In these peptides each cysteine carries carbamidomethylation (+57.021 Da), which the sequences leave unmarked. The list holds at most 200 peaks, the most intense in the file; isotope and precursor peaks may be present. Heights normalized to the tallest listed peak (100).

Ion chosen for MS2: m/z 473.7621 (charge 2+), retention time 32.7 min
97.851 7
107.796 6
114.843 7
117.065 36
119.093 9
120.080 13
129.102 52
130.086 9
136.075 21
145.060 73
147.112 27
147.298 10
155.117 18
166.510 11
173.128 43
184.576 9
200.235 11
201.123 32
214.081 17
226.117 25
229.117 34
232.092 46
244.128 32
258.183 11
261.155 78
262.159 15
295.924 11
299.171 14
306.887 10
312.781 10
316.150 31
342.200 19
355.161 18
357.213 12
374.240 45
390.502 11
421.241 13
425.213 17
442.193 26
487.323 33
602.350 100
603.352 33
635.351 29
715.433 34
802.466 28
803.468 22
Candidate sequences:
* SGSLDILNK | 99%
Organism: Flavobacterium johnsoniae
Stretches of unproven order: S1-G2
What each peak is:
mz,ion
117.065,a2
129.102,y1-H2O
130.086,y1-NH3
145.060,b2
147.112,y1
173.128,internal SL-CO
201.123,internal SL
214.081,b3-H2O
229.117,internal LD
232.092,b3
244.128,y2-NH3
261.155,y2
262.159,y2 isotope
316.150,internal SLD
342.200,internal LDI
357.213,y3-NH3
374.240,y3
421.241,y8-H2O²⁺
442.193,b5-H2O
487.323,y4
602.350,y5
603.352,y5 isotope
715.433,y6
802.466,y7
803.468,y7 isotope

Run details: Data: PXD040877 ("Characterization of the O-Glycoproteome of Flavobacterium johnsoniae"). Sample origin: Flavobacterium johnsoniae UW101. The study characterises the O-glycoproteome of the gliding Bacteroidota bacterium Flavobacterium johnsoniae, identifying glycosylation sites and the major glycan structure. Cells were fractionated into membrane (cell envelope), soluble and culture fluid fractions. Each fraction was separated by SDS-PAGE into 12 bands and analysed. The digest was prepared with trypsin. MS/MS acquired on Orbitrap Fusion Lumos.